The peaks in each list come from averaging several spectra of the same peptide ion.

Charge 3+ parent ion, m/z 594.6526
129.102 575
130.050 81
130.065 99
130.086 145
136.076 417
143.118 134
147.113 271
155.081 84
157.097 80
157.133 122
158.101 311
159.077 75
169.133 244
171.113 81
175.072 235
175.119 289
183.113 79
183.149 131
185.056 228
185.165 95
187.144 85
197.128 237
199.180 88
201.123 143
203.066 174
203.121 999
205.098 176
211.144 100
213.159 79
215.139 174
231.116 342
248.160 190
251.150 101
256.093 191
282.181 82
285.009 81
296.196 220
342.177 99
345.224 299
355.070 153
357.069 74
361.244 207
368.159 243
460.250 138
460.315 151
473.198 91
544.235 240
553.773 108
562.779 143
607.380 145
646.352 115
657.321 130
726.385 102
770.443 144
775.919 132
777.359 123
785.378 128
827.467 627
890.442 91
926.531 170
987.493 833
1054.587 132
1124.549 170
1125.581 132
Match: DSAGAAALAGAVGYFVLTK
Reliability: 99%
Competing matches: none close
Mods: none; Matched intensity: 39%; Bond coverage: 14 of 18; Protein match: PTS system N-acetylglucosamine-specific EIICBA component (nagE, P09323); Residues: 67-85; Species: Escherichia coli
Explained peaks:
147.11: y1
248.16: y2
361.24: y3
460.32: y4
607.38: y5
770.44: y6
827.47: y7
926.53: y8
1054.59: y10
203.07: b2
473.20: b6
544.24: b7
657.32: b8
785.38: b10
129.10: y1-18
130.09: y1-17
185.06: b2-18
256.09: b3-18
175.07: a2
368.16: int. GYF
136.08: immonium Y

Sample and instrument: Sample species: Escherichia coli. Ion dissociation was performed by HCD.